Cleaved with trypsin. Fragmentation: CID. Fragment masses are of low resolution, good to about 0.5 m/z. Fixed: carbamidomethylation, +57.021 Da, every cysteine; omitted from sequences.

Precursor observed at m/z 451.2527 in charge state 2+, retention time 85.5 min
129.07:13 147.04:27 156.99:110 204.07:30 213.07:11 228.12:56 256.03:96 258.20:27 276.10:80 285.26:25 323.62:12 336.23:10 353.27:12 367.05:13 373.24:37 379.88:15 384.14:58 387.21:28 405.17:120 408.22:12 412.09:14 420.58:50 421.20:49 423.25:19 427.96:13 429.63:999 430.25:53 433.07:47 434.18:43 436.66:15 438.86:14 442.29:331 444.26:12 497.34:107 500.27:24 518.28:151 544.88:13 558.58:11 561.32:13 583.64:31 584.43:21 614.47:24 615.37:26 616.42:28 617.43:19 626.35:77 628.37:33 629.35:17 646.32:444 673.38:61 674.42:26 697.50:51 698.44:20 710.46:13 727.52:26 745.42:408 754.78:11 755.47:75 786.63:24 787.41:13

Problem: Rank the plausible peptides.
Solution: [+43.0058]-LVQLEEK (85%)

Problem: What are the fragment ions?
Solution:
| m/z | ion |
|---|---|
| 646.32 | y5 |
| 745.42 | y6 |
| 442.29 | parent-H2O^2+ |
| 518.28 | y4 |
| 405.17 | y3 |
| 156.99 | b1 |
| 497.34 | b4 |
| 256.03 | b2 |
| 276.10 | y2 |
| 626.35 | b5 |
| 755.47 | b6 |
| 384.14 | b3 |
| 228.12 | a2 |
| 373.24 | y6^2+ |
| 628.37 | y5-H2O |
| 387.21 | y3-H2O |
| 258.20 | y2-H2O |
| 147.04 | y1 |
| 500.27 | y4-H2O |

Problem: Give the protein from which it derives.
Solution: Surfactin synthase subunit 2 (srfAB, Q04747), residues 1167 to 1173.

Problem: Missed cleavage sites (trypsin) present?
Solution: Missed cleavages: none.

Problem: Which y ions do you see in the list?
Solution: y1, y2, y3, y4, y5 and y6.